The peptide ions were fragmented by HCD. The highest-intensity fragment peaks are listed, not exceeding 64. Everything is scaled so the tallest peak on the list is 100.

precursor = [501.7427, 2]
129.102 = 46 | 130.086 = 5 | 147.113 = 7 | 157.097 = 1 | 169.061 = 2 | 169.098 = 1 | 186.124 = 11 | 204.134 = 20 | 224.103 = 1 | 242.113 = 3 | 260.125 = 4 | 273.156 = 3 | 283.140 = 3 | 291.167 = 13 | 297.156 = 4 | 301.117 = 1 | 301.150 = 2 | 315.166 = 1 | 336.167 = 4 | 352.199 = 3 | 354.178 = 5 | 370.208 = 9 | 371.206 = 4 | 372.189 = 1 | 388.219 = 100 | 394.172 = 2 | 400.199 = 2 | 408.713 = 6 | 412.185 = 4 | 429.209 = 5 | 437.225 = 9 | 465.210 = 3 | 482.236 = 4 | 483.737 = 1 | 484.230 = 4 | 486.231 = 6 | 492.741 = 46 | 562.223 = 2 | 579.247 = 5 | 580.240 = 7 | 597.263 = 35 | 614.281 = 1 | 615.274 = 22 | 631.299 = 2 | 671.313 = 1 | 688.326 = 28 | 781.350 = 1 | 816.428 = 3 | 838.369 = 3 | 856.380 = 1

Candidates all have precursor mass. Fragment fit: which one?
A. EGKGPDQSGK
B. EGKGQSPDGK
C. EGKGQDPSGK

Answer C: EGKGQDPSGK. Counting the matched b and y ions gives 11 for A, 10 for B and 13 for C.

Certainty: 0.90
Fragment assignments: {"388.219": "y_4", "492.741": "parent-H2O++", "129.102": "y_1-H2O", "597.263": "b_6-H2O", "688.326": "y_7", "615.274": "b_6", "204.134": "y_2", "291.167": "y_3", "186.124": "y_2-H2O", "370.208": "y_4-H2O", "437.225": "y_9++", "147.113": "y_1", "408.713": "y_8++", "429.209": "KGQD internal", "354.178": "b_4-H2O", "130.086": "y_1-NH3", "371.206": "GKGQ internal", "297.156": "b_3-H2O", "482.236": "b_5-H2O", "273.156": "y_3-H2O", "816.428": "y_8", "838.369": "b_9-H2O", "242.113": "b_5-NH3++", "631.299": "y_6", "169.061": "b_2-H2O", "400.199": "y_8-NH3++", "781.350": "b_8-H2O", "372.189": "b_4", "856.380": "b_9", "614.281": "y_6-NH3", "315.166": "b_3", "301.117": "GQD internal"}